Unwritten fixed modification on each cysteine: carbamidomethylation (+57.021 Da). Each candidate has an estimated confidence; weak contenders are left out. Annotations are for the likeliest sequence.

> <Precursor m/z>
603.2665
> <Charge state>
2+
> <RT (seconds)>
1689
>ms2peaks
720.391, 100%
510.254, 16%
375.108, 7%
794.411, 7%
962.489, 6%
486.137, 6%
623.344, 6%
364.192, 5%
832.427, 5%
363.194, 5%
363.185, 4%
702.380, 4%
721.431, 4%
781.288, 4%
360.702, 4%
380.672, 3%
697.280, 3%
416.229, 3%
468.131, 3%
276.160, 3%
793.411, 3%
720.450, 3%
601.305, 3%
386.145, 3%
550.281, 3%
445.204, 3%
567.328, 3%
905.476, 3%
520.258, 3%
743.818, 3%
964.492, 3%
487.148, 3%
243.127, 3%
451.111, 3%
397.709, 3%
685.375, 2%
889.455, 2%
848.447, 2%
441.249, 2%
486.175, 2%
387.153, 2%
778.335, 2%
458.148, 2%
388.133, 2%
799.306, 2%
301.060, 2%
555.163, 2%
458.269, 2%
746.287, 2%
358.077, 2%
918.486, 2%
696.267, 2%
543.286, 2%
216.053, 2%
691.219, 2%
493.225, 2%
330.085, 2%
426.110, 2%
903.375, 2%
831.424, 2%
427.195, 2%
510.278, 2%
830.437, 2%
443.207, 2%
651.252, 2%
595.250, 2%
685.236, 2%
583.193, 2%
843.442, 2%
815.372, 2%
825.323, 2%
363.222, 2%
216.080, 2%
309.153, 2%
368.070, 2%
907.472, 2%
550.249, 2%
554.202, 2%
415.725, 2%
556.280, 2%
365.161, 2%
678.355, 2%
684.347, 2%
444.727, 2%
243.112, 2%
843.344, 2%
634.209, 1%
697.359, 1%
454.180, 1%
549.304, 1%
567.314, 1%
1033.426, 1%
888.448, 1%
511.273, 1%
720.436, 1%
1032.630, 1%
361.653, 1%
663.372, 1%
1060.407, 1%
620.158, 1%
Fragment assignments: 276.160: y2; 301.060: b2; 330.085: a3; 358.077: b3; 360.702: y6++; 363.185: y3; 415.725: y7-H2O++; 444.727: y8-NH3++; 468.131: b4-H2O; 486.137: b4; 493.225: y4-NH3; 510.254: y4; 583.193: b5; 623.344: y5; 696.267: b6; 702.380: y6-H2O; 720.391: y6; 825.323: b7-H2O; 830.437: y7-H2O; 831.424: y7-NH3; 843.344: b7; 848.447: y7; 888.448: y8-NH3; 905.476: y8; 962.489: y9
Best candidate: Y(ph)GGQPLFSEK (99%)
Modified residues: phosphorylation on Y1
Formula: C52H77N12O19P
Mass error: +1.6 ppm
Protein: Heterogeneous nuclear ribonucleoprotein U-like protein 2 (HNRNPUL2, Q1KMD3)
Location: 264-273
Measured neutral mass: 1204.518 Da

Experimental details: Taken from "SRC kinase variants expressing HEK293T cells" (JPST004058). The material is from Homo sapiens. Experimental condition: strain: HEK293T; material: cell lysate; extract: TiO2 phosphopeptide enrichment. The digestion used trypsin.